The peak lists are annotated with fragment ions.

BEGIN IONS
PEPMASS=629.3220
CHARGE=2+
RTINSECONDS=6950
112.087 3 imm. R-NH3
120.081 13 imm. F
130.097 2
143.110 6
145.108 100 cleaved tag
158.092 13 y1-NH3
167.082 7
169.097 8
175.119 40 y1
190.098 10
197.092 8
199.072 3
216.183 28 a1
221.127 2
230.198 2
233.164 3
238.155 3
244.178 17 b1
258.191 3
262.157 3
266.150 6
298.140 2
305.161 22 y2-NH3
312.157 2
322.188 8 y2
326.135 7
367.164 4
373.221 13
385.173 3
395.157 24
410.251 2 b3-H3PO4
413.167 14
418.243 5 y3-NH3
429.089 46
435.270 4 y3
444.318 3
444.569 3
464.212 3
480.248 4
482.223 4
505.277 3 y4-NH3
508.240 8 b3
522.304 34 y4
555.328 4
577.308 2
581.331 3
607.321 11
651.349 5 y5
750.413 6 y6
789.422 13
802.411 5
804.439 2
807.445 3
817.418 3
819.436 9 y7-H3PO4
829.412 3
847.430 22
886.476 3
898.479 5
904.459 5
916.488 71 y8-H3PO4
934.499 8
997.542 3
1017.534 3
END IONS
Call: [iTRAQ4plex]-VPS[Phospho]VESLFR 99%
PTMs: an iTRAQ 4-plex tag on the N-terminus and phosphorylation on S3
Theoretical neutral mass: 1256.6288 Da
Precursor error: +0.5 ppm
Organism: Homo sapiens
Residues whose order the peaks leave open: P2-S3

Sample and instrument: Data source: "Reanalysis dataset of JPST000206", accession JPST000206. Sample organism: Homo sapiens. Quantitative phosphoproteomics comparing a metastatic clone of the colorectal cancer cell line HCT116 with its non-metastatic parent clone. The digest was prepared with trypsin. Note that the instrument was LTQ Orbitrap Velos.